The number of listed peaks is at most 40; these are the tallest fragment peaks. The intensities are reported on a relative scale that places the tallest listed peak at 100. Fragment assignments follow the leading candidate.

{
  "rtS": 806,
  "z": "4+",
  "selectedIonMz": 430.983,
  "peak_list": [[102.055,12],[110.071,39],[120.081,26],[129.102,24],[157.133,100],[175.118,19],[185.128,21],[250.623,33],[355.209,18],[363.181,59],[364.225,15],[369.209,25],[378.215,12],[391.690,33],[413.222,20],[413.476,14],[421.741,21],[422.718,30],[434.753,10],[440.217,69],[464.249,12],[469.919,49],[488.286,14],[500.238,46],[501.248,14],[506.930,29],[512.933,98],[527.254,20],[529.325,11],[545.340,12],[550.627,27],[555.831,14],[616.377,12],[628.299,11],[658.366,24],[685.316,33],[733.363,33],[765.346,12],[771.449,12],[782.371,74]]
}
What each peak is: imm(E) 102.055; imm(H) 110.071; imm(F) 120.081; a2 157.133; y1 175.118; b2 185.128; y4^2+ 250.623; y3 363.181; y7^2+ 391.690; y14^4+ 413.222; y14^4+ 13C 413.476; y8^2+ 440.217; y12^3+ 469.919; y4 500.238; y13^3+ 512.933; internal KRPF 529.325; y14^3+ 550.627; y5 628.299; y6 685.316; y7-NH3 765.346; y7 782.371
Possible peptides:
1) ALEKRPFPPGQHGMR | 0.99
Chemical formula: C76H121N25O19S
Theoretical neutral mass: 1719.8991 Da
Intensity explained: 70%
Observed mass: 1719.903 Da
Residues the ladder does not order: K4-F7, G13-M14
Apparently also in the isolation window: RTPDGFAEKIR (3+, m/z 430.57): b3 355.209; b5 527.254; y4 545.340; y5 616.377

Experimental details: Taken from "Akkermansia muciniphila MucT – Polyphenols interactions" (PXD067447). The sample was obtained from Akkermansia muciniphila ATCC BAA-835. Conditions of this sample: strain: MucT (ATCC BAA-835); material: cells; medium: basal medium; treatment: vehicle control; time: 21 h. The digestion used trypsin. Instrument: Orbitrap Exploris 480 (fragmentation by HCD).